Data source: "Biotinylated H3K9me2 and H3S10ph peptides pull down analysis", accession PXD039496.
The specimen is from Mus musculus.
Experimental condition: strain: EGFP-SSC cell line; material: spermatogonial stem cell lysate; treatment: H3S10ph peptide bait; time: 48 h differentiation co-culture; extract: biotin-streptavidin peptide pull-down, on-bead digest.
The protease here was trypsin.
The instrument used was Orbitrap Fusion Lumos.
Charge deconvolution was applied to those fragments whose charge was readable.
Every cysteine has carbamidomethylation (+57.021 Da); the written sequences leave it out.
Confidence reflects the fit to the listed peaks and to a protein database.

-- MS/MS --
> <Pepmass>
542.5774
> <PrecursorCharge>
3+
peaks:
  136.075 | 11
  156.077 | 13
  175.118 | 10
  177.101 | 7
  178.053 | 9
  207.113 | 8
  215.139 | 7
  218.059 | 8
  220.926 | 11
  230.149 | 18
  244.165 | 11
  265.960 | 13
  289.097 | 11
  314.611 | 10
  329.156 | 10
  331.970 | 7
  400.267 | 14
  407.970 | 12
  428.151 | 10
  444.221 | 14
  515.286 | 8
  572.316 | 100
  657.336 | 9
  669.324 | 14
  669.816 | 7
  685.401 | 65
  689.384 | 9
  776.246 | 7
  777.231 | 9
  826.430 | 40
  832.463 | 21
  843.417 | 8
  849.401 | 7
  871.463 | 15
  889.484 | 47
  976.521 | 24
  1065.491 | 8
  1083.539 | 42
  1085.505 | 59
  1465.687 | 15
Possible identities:
  CGASNCSGFLGDRPK [high, 99%]
Mods: only the fixed ones; Molecular formula: C65H104N22O23S2; Calculated mass: 1624.7086 Da; Bonds covered: 10 of 14; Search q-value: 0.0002; Source protein: Histone-lysine N-methyltransferase NSD2 (Nsd2, Q8BVE8); Observed mass: 1624.710 Da
Peak labels:
mz,ion
244.165,y2
400.267,y3
572.316,y5
685.401,y6
832.463,y7
889.484,y8
976.521,y9
669.324,y12 2+
1465.687,y14
218.059,b2
289.097,b3
776.246,b8-H2O
777.231,b8-NH3
329.156,internal GDR